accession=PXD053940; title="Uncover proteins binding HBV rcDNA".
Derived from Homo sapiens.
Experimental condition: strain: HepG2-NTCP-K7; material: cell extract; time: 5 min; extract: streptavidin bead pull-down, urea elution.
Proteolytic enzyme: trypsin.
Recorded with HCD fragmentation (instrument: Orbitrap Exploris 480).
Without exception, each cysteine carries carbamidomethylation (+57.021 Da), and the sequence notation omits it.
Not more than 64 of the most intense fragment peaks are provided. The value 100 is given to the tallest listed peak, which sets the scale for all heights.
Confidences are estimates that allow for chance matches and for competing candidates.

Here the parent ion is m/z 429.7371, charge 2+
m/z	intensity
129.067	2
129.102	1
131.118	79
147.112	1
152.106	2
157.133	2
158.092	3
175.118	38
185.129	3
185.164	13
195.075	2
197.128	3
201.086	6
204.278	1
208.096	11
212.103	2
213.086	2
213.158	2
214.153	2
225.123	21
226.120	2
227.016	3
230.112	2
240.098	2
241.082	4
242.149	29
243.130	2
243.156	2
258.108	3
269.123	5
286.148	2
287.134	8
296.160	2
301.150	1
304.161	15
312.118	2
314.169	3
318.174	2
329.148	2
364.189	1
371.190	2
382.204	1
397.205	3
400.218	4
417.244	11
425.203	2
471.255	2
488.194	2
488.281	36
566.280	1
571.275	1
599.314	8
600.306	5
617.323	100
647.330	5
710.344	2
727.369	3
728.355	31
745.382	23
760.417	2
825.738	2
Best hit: LQEALER - good
Mods: none | Molecular formula: C36H63N11O13 | Precursor mass error: -1.2 ppm | Cleavages seen: 6 of 6 | Observed mass: 857.460 Da | Order not fixed by the main ion series: none
Annotation: 617.323 [y5]; 175.118 [y1]; 488.281 [y4]; 728.355 [y6-NH3]; 242.149 [b2]; 745.382 [y6]; 225.123 [b2-NH3]; 304.161 [y2]; 417.244 [y3]; 599.314 [y5-H2O]; 287.134 [y2-NH3]; 201.086 [int EA]; 400.218 [y3-NH3]; 258.108 [int QE]; 158.092 [y1-NH3]; 185.129 [int AL]; 314.169 [int EAL]; 727.369 [y6-H2O]; 296.160 [int EAL-H2O]; 157.133 [int AL-CO]; 371.190 [b3]; 230.112 [int QE-CO]; 214.153 [a2]; 471.255 [y4-NH3]; 425.203 [b4-NH3]; 240.098 [int QE-H2O]; 286.148 [y2-H2O]; 364.189 [y6-H2O^2]